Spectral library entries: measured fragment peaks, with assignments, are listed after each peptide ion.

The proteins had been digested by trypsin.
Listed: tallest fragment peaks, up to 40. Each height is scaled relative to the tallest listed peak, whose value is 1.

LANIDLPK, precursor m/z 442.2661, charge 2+
```text
1) m/z: 110.071 I: 0.067
2) m/z: 120.081 I: 0.213
3) m/z: 129.102 I: 0.555 id: y1-H2O
4) m/z: 136.076 I: 0.046
5) m/z: 147.112 I: 0.148 id: y1
6) m/z: 157.134 I: 0.804 id: a2
7) m/z: 171.124 I: 0.082
8) m/z: 175.113 I: 0.054
9) m/z: 183.129 I: 0.048
10) m/z: 185.137 I: 0.574
11) m/z: 200.138 I: 0.130
12) m/z: 201.172 I: 0.042
13) m/z: 205.239 I: 0.040
14) m/z: 213.128 I: 0.053
15) m/z: 226.154 I: 0.168 id: y2-H2O
16) m/z: 228.130 I: 0.189 id: y4-NH3(2+)
17) m/z: 230.109 I: 0.119
18) m/z: 233.165 I: 0.067
19) m/z: 244.166 I: 1.000 id: y2
20) m/z: 299.170 I: 0.120 id: b3
21) m/z: 343.165 I: 0.371 id: internal-NID
22) m/z: 357.251 I: 0.223 id: y3
23) m/z: 397.172 I: 0.042
24) m/z: 414.199 I: 0.188 id: internal-ANID
25) m/z: 456.246 I: 0.071 id: internal-NIDL
26) m/z: 472.278 I: 0.237 id: y4
27) m/z: 482.260 I: 0.043
28) m/z: 499.290 I: 0.058 id: a5
29) m/z: 510.259 I: 0.046 id: b5-NH3
30) m/z: 527.285 I: 0.075 id: b5
31) m/z: 557.340 I: 0.083
32) m/z: 585.362 I: 0.155 id: y5
33) m/z: 657.297 I: 0.049
34) m/z: 671.368 I: 0.135
35) m/z: 671.374 I: 0.115
36) m/z: 682.372 I: 0.107 id: y6-NH3
37) m/z: 699.403 I: 0.751 id: y6
38) m/z: 753.418 I: 0.115 id: y7-NH3
39) m/z: 770.443 I: 0.740 id: y7
40) m/z: 865.481 I: 0.082
```
Confidence: 99%

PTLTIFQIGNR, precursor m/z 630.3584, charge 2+
```text
1) m/z: 129.101 I: 0.276
2) m/z: 155.082 I: 0.689
3) m/z: 159.091 I: 0.669
4) m/z: 171.114 I: 0.280 id: a2
5) m/z: 175.119 I: 0.326 id: y1
6) m/z: 181.097 I: 0.292 id: b2-H2O
7) m/z: 199.111 I: 0.307 id: b2
8) m/z: 229.097 I: 0.208
9) m/z: 253.166 I: 0.886
10) m/z: 259.136 I: 0.118
11) m/z: 272.169 I: 0.106
12) m/z: 284.140 I: 0.141
13) m/z: 294.181 I: 0.136 id: b3-H2O
14) m/z: 304.162 I: 0.149
15) m/z: 313.166 I: 0.138
16) m/z: 341.161 I: 0.607
17) m/z: 395.225 I: 0.195 id: b4-H2O
18) m/z: 413.241 I: 0.104 id: b4
19) m/z: 417.247 I: 0.120
20) m/z: 479.184 I: 0.131
21) m/z: 497.200 I: 0.365
22) m/z: 521.257 I: 0.123
23) m/z: 566.279 I: 0.128
24) m/z: 584.293 I: 0.141
25) m/z: 587.328 I: 0.147 id: y5
26) m/z: 612.286 I: 0.114
27) m/z: 659.346 I: 0.576
28) m/z: 715.360 I: 0.130
29) m/z: 734.394 I: 0.696 id: y6
30) m/z: 742.384 I: 0.939
31) m/z: 806.382 I: 0.792
32) m/z: 847.479 I: 0.440 id: y7
33) m/z: 855.468 I: 1.000
34) m/z: 919.467 I: 0.790
35) m/z: 948.526 I: 0.751 id: y8
36) m/z: 1041.547 I: 0.629
37) m/z: 1061.610 I: 0.580 id: y9
38) m/z: 1105.545 I: 0.435
39) m/z: 1162.658 I: 0.431 id: y10
40) m/z: 1202.594 I: 0.235
```
Confidence: 99%

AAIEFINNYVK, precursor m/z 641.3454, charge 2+
```text
1) m/z: 103.123 I: 0.111
2) m/z: 115.086 I: 0.161 id: a2
3) m/z: 120.080 I: 0.258 id: imm. F
4) m/z: 129.102 I: 1.000 id: y1-H2O
5) m/z: 136.075 I: 0.097 id: imm. Y
6) m/z: 143.081 I: 0.129 id: b2
7) m/z: 147.109 I: 0.206
8) m/z: 157.134 I: 0.125
9) m/z: 169.133 I: 0.098
10) m/z: 174.160 I: 0.622
11) m/z: 183.145 I: 0.142
12) m/z: 185.138 I: 0.080
13) m/z: 211.144 I: 0.169
14) m/z: 215.139 I: 0.200
15) m/z: 229.126 I: 0.159
16) m/z: 233.141 I: 0.472
17) m/z: 243.134 I: 0.230
18) m/z: 256.166 I: 0.160 id: b3
19) m/z: 261.148 I: 0.091
20) m/z: 312.191 I: 0.072
21) m/z: 385.187 I: 0.085
22) m/z: 392.157 I: 0.115 id: internal-NNY
23) m/z: 409.245 I: 0.078 id: y3
24) m/z: 513.252 I: 0.109
25) m/z: 523.288 I: 0.096 id: y4
26) m/z: 532.271 I: 0.077
27) m/z: 559.246 I: 0.145
28) m/z: 571.323 I: 0.500
29) m/z: 620.302 I: 0.104 id: y5-NH3
30) m/z: 623.299 I: 0.238
31) m/z: 637.331 I: 0.315 id: y5
32) m/z: 713.429 I: 0.355
33) m/z: 750.414 I: 0.375 id: y6
34) m/z: 814.477 I: 0.161
35) m/z: 897.484 I: 0.796 id: y7
36) m/z: 1008.512 I: 0.120 id: y8-H2O
37) m/z: 1024.615 I: 0.598
38) m/z: 1026.525 I: 0.768 id: y8
39) m/z: 1139.605 I: 0.087 id: y9
40) m/z: 1209.615 I: 0.093
```
Confidence: 99%